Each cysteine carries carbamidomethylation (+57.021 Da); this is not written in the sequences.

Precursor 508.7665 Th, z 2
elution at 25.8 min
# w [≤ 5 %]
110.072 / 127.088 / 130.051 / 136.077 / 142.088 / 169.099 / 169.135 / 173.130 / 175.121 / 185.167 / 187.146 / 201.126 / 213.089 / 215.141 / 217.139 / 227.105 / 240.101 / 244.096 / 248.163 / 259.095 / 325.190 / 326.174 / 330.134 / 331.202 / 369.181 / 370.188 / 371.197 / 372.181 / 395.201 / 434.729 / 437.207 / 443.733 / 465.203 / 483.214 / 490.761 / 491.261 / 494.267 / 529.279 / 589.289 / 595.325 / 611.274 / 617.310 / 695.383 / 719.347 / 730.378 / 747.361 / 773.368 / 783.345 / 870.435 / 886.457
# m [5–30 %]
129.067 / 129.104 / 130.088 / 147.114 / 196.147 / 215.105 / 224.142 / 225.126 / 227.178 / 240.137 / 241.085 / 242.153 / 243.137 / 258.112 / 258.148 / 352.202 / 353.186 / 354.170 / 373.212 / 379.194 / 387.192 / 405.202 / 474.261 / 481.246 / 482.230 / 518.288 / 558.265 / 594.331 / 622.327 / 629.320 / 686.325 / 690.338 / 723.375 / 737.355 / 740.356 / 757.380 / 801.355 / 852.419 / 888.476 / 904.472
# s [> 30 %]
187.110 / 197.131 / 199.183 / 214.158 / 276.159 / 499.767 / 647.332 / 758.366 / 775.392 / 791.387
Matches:
1) KPEKEEEK, fair
2) QLEEDIAAK, speculative
More than one sequence is compatible with the scan.
Peak annotations, assuming the first: 147.114 (y1); 276.159 (y2); 405.202 (y3); 791.387 (y6); 242.153 (b4²⁺); 371.197 (b6²⁺); 870.435 (b7); 129.104 (y1-H2O); 130.088 (y1-NH3); 258.148 (y2-H2O); 387.192 (y3-H2O); 594.331 (b5-H2O); 723.375 (b6-H2O); 852.419 (b7-H2O); 499.767 (prec-H2O²⁺)
Probably co-isolated: DVDGAYM(ox)TK/2 at m/z 508.22, with 215.105 (b2); 248.163 (y2); 330.134 (b3); 395.201 (y3); 558.265 (y4); 686.325 (y6); 801.355 (y7)

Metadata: Material from Homo sapiens was analysed. Conditions of this sample: strain: HEK293T; material: cells. The peptides result from digestion with trypsin. Mass spectrometer used: Orbitrap Fusion Lumos.